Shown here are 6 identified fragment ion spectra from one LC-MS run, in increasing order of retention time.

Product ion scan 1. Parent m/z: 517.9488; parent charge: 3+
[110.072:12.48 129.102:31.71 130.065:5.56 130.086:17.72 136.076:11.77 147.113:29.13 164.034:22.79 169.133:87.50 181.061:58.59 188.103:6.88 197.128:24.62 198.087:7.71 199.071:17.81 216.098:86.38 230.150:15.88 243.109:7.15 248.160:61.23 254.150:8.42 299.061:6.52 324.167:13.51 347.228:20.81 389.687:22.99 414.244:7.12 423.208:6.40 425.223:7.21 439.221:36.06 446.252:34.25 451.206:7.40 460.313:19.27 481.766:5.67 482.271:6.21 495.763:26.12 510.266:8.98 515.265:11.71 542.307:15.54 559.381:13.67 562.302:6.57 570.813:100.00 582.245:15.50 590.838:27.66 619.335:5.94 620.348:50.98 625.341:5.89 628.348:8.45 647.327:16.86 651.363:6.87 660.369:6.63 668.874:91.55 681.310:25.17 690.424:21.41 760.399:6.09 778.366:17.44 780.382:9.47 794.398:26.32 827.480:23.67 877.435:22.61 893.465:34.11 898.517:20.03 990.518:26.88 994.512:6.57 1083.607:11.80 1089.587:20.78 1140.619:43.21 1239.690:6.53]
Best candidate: SQPVGGQAHMVLVTK (confidence 99%)
What each peak is: 110.07 H immonium; 129.10 y_1-18; 130.09 y_1-17; 147.11 y_1; 169.13 internal PV-28; 188.10 a_2; 197.13 internal PV; 198.09 b_2-18; 199.07 b_2-17; 216.10 b_2; 230.15 y_2-18; 243.11 internal GGQ; 248.16 y_2; 254.15 internal PVG; 347.23 y_3; 414.24 y_7(2+); 446.25 y_13(3+); 460.31 y_4; 510.27 internal PVGGQA; 542.31 y_10(2+); 559.38 y_5; 562.30 y_11-17(2+); 570.81 y_11(2+); 620.35 y_12(2+); 668.87 y_13(2+); 690.42 y_6; 827.48 y_7; 898.52 y_8; 1083.61 y_10; 1140.62 y_11; 1239.69 y_12

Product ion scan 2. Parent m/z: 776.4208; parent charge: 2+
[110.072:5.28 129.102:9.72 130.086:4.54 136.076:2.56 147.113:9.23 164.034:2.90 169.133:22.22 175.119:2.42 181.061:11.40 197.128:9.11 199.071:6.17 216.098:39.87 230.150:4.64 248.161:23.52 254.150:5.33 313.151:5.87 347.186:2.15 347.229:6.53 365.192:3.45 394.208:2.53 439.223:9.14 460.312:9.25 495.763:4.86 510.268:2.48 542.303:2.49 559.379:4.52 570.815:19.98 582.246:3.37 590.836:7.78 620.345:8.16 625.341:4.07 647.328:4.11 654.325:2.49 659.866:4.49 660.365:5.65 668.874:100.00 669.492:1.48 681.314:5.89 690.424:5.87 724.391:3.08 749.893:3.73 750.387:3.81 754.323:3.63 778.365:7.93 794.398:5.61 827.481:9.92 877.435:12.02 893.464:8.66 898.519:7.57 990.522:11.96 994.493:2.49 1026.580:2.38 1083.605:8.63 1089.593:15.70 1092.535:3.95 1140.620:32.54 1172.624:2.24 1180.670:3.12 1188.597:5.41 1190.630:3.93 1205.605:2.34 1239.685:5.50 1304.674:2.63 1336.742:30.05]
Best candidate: SQPVGGQAHMVLVTK (confidence 99%)
What each peak is: 110.07 H immonium; 129.10 y_1-18; 130.09 y_1-17; 147.11 y_1; 169.13 internal PV-28; 197.13 internal PV; 199.07 b_2-17; 216.10 b_2; 230.15 y_2-18; 248.16 y_2; 254.15 internal PVG; 313.15 b_3; 347.23 y_3; 394.21 b_4-18; 460.31 y_4; 510.27 internal PVGGQA; 542.30 y_10(2+); 559.38 y_5; 570.82 y_11(2+); 620.35 y_12(2+); 654.33 b_7; 659.87 y_13-18(2+); 660.37 y_13-17(2+); 668.87 y_13(2+); 690.42 y_6; 724.39 y_14-17(2+); 827.48 y_7; 898.52 y_8; 1026.58 y_9; 1083.61 y_10; 1092.54 b_11; 1140.62 y_11; 1205.61 b_12; 1239.69 y_12; 1304.67 b_13; 1336.74 y_13

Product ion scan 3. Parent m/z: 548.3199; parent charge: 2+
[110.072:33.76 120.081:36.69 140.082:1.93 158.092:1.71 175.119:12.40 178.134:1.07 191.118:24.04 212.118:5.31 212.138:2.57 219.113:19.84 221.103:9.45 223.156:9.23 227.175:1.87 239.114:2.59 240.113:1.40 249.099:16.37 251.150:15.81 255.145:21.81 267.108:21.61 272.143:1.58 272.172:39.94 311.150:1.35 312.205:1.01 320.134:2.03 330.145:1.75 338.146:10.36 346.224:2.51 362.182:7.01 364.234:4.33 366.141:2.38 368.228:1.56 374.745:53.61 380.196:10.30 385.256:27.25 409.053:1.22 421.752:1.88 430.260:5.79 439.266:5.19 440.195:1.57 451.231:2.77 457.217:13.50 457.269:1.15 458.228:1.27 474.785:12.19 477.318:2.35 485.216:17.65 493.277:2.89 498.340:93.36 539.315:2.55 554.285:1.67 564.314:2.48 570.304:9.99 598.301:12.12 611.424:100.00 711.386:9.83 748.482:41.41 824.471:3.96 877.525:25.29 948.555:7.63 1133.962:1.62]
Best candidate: FAEHLLIPR (confidence 99%)
What each peak is: 110.07 H immonium; 120.08 F immonium; 158.09 y_1-17; 175.12 y_1; 191.12 a_2; 219.11 b_2; 223.16 internal HL-28; 227.18 internal LL; 239.11 internal EH-28; 249.10 internal EH-18; 251.15 internal HL; 255.15 y_2-17; 267.11 internal EH; 272.17 y_2; 320.13 internal AEH-18; 330.15 b_3-18; 338.15 internal AEH; 362.18 internal EHL-18; 364.23 internal HLL; 368.23 y_3-17; 374.75 y_6(2+); 380.20 internal EHL; 385.26 y_3; 430.26 y_7-18(2+); 439.27 y_7(2+); 451.23 internal AEHL; 457.22 a_4; 474.79 y_8(2+); 477.32 internal HLLI; 485.22 b_4; 493.28 internal EHLL; 498.34 y_4; 539.32 parent-18(2+); 570.30 a_5; 598.30 b_5; 611.42 y_5; 711.39 b_6; 748.48 y_6; 824.47 b_7; 877.53 y_7; 948.56 y_8

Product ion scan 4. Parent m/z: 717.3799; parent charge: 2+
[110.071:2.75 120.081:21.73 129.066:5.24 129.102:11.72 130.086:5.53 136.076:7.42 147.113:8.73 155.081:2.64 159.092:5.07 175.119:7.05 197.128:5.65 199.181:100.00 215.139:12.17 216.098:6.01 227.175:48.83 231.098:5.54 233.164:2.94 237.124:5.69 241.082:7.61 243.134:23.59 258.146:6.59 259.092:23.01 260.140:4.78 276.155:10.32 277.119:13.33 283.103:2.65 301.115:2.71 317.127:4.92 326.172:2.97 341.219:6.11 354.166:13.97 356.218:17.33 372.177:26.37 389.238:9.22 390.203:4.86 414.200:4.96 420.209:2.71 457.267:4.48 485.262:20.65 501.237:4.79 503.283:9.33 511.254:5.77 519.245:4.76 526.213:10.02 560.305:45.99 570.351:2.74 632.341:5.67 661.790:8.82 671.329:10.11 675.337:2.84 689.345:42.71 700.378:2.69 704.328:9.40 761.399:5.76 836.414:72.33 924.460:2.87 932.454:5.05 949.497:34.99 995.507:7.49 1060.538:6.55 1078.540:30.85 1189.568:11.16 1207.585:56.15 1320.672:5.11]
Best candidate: LLEELFEGNLEK (confidence 99%)
What each peak is: 120.08 F immonium; 129.10 y_1-18; 130.09 y_1-17; 147.11 y_1; 199.18 a_2; 215.14 internal LE-28; 227.18 b_2; 231.10 internal EE-28; 241.08 internal EE-18; 243.13 internal LE; 258.15 y_2-18; 259.09 internal EE; 276.16 y_2; 277.12 internal FE; 283.10 internal EGN-18; 301.12 internal EGN; 354.17 internal LEE-18; 356.22 b_3; 372.18 internal LEE; 389.24 y_3; 390.20 internal ELF; 414.20 internal EGNL; 457.27 a_4; 485.26 b_4; 503.28 y_4; 519.25 internal EELF; 560.31 y_5; 671.33 y_6-18; 689.35 y_6; 836.41 y_7; 949.50 y_8; 1060.54 y_9-18; 1078.54 y_9; 1189.57 y_10-18; 1207.59 y_10; 1320.67 y_11

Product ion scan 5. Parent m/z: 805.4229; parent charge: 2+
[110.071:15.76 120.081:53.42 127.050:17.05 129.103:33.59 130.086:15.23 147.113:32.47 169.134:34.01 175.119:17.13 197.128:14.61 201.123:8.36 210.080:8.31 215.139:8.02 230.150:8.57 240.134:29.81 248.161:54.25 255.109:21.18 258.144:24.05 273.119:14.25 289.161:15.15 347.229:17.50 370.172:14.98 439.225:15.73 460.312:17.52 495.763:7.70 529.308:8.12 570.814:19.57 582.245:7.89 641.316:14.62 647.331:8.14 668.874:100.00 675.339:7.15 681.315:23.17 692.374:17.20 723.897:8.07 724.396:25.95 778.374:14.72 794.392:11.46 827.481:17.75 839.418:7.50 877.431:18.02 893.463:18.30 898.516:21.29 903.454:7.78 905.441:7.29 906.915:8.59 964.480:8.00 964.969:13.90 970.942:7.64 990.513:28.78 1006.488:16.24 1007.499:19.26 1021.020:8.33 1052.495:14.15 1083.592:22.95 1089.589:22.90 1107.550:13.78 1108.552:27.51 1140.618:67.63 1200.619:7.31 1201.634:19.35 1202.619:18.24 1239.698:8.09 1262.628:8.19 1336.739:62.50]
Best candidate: GSQPVGGQAHMVLVTK isolated at M+1 (confidence 90%)
What each peak is: 110.07 H immonium; 127.05 b_2-18; 129.10 y_1-18; 130.09 y_1-17; 147.11 y_1; 169.13 internal PV-28; 197.13 internal PV; 201.12 internal VT; 230.15 y_2-18; 248.16 y_2; 255.11 b_3-18; 273.12 b_3; 347.23 y_3; 370.17 b_4; 460.31 y_4; 570.81 y_11(2+); 668.87 y_13(2+); 723.90 y_14-18(2+); 724.40 y_14-17(2+); 827.48 y_7; 898.52 y_8; 1083.59 y_10; 1140.62 y_11; 1262.63 b_13; 1336.74 y_13

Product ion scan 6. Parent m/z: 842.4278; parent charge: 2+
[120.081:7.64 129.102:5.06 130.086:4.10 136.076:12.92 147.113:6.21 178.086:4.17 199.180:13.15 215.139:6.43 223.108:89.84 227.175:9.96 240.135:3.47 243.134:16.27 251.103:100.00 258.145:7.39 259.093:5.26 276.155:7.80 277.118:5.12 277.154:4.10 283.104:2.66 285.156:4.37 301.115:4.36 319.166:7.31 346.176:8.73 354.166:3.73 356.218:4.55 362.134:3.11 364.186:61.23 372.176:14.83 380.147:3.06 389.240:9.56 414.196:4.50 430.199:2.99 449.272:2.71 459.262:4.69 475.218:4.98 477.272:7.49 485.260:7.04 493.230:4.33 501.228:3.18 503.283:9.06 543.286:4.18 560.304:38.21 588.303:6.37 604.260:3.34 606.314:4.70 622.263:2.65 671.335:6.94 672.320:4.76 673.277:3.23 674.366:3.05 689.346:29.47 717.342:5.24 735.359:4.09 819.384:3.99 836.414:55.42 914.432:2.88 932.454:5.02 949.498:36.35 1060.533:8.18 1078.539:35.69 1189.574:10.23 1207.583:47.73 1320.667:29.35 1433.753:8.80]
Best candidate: SYLLEELFEGNLEK (confidence 99%)
What each peak is: 120.08 F immonium; 129.10 y_1-18; 130.09 y_1-17; 136.08 Y immonium; 147.11 y_1; 199.18 internal LL-28; 215.14 internal LE-28; 223.11 a_2; 227.18 internal LL; 243.13 internal LE; 251.10 b_2; 258.15 y_2-18; 259.09 internal EE; 276.16 y_2; 277.12 internal FE; 277.15 internal YL; 283.10 internal EGN-18; 285.16 internal GNL; 301.12 internal EGN; 346.18 b_3-18; 354.17 internal LEE-18; 356.22 internal LLE; 364.19 b_3; 372.18 internal LEE; 389.24 y_3; 414.20 internal EGNL; 449.27 a_4; 459.26 b_4-18; 477.27 b_4; 485.26 internal LLEE; 503.28 y_4; 560.30 y_5; 588.30 b_5-18; 606.31 b_5; 671.34 y_6-18; 672.32 y_6-17; 689.35 y_6; 717.34 b_6-18; 735.36 b_6; 819.38 y_7-17; 836.41 y_7; 949.50 y_8; 1060.53 y_9-18; 1078.54 y_9; 1189.57 y_10-18; 1207.58 y_10; 1320.67 y_11; 1433.75 y_12

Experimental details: Organism: Homo sapiens. Fragmentation was carried out by HCD.